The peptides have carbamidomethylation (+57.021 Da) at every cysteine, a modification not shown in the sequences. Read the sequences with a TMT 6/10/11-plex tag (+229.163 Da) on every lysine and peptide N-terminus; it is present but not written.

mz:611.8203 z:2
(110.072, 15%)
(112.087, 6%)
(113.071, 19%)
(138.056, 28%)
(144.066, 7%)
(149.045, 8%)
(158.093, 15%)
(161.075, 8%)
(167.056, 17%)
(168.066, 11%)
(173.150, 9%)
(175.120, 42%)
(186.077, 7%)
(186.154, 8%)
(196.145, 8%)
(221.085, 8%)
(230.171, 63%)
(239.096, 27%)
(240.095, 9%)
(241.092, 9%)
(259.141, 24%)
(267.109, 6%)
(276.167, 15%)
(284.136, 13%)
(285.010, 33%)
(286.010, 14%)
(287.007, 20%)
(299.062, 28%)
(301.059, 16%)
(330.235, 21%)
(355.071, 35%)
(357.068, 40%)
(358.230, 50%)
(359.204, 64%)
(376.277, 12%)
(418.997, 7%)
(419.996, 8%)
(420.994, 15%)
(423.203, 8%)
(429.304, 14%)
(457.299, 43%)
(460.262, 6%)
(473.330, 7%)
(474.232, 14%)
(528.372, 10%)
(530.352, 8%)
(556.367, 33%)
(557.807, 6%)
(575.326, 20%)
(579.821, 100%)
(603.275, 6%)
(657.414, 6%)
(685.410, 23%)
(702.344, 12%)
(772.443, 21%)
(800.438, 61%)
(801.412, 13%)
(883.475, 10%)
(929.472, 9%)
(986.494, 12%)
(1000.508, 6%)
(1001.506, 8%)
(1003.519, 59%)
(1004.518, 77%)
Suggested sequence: QVVEN(+0.98)M(+15.99)TR, very strong
PTMs: deamidation on N5 and oxidation on M6 | Molecular formula: C47[13C]4H88N13[15N]O18S | Monoisotopic mass: 1221.6226 Da | Protein match: Lysosomal alpha-glucosidase (Gaa, P70699) | Residues: 386-393 | Organism: Mus musculus
Fragment annotation: 112.087 immonium R-17 | 158.093 y1-17 | 175.120 y1 | 230.171 whole tag | 259.141 y2-17 | 276.167 y2 | 330.235 a1 | 358.230 b1 | 359.204 y3-64 | 423.203 y3 | 429.304 a2 | 457.299 b2 | 474.232 y4-64 | 528.372 a3 | 556.367 b3 | 579.821 parent-64^2+ | 603.275 y5-64 | 657.414 a4 | 685.410 b4 | 702.344 y6-64 | 772.443 a5 | 800.438 b5 | 801.412 y7-64 | 883.475 b6-64

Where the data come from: The sample material stems from Mus musculus. Islet proteins digested, TMT labeled, sequential TiO2 enrichment of phosphopeptides and formerly sialylated N-linked glycopeptides; LC-MS/MS on Orbitrap Fusion Lumos and Q Exactive HF.